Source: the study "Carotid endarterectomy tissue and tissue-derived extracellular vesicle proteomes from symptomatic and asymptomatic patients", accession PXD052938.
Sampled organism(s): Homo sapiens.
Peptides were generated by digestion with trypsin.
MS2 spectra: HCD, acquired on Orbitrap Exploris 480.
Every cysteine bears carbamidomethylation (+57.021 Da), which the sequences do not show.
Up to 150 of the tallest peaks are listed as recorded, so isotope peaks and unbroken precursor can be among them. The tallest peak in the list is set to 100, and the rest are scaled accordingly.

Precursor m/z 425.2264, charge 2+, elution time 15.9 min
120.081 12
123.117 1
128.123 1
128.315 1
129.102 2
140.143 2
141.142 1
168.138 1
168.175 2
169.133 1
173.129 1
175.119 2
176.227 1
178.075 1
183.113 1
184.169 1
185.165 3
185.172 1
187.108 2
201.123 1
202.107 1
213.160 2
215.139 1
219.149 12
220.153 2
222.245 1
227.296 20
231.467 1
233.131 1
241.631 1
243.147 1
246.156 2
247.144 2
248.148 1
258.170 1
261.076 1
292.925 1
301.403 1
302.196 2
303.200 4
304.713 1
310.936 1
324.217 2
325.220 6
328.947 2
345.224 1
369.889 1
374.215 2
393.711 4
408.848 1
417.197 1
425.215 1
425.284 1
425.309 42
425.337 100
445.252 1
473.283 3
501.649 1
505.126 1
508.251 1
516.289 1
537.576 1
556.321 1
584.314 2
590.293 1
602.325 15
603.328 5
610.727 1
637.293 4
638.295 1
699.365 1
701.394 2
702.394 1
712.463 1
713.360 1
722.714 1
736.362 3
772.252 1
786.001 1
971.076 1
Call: IVEW[+3.9949]NGK
Posterior probability: 40%
Could also be: none found
Precursor neutral mass: 848.438 Da
Fragment ions:
ion	m/z
y4	508.251
y5 +E	637.293
y6 +V	736.362
b2 +IV	213.160
y1-H2O	129.102
y2-NH3	187.108
a2	185.165
y5 13C	638.295